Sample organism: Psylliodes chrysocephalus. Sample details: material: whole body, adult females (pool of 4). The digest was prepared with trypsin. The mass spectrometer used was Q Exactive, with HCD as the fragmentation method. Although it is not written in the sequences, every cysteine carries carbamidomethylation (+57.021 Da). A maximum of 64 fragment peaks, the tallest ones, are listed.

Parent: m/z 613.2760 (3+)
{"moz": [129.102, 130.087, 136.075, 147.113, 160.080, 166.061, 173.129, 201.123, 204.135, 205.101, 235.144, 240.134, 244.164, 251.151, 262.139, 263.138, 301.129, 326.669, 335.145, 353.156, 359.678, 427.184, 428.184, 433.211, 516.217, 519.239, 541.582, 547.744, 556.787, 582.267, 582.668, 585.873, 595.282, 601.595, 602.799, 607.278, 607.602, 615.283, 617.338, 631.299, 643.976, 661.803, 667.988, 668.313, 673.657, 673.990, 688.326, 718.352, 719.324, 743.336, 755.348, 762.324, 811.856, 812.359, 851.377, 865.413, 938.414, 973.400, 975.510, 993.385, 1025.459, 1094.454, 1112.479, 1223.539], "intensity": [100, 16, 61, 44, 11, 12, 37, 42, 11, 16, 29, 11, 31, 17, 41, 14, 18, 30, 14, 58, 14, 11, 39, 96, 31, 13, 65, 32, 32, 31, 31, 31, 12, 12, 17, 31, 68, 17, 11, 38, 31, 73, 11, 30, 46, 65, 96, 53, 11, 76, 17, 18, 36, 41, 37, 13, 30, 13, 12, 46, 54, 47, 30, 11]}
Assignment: TNHYVEGGDFGNREDK
Probability: 0.99
Elemental formula: C77H112N24O29
Calculated monoisotopic mass: 1836.8027 Da
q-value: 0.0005
Residues the ladder does not order: T1-N2, G8-D9, G11-E14
Explained peaks:
* 129.102 = y1-H2O
* 130.087 = y1-NH3
* 136.075 = Y immonium
* 147.113 = y1
* 262.139 = y2
* 335.145 = b3-H2O
* 353.156 = b3
* 359.678 = y6^2+
* 433.211 = y7^2+
* 516.217 = b4
* 519.239 = y9^2+
* 547.744 = y10^2+
* 607.278 = p-H2O^3+
* 607.602 = p-NH3^3+
* 615.283 = b5
* 661.803 = y12^2+
* 718.352 = y6
* 743.336 = y13^2+
* 811.856 = y14^2+
* 812.359 = y14^2+ isotope
* 865.413 = y7
* 973.400 = b9
* 1223.539 = y11
Probable co-eluting peptide: LSSSYGPNTDGK/2 at m/z 613.29, with b2 201.123, y2 204.135, y7 688.326, y9 938.414, y10 1025.459, y11 1112.479